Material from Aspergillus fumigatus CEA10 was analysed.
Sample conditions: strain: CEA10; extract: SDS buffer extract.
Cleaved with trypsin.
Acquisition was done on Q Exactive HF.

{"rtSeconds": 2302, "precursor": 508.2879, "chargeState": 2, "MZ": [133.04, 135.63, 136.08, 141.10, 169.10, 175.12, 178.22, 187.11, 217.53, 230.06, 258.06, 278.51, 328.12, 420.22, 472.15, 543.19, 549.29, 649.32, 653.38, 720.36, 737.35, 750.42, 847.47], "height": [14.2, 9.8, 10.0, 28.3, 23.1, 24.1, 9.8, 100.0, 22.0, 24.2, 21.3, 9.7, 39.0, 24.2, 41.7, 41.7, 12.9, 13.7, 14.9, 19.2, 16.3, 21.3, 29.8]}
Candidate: APPPPPGNIR
Match confidence: 90%
Precursor error: +0.2 ppm
Intensity explained: 25%
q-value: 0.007
From protein: SH3 domain-containing protein (KXV57_007035, A0A9P8ST15)
Residues: 714-723
Protein's organism: Aspergillus fumigatus
Fragment matches: y8 847.47 | a2 141.10 | y1 175.12 | b2 169.10 | y7 750.42 | y6 653.38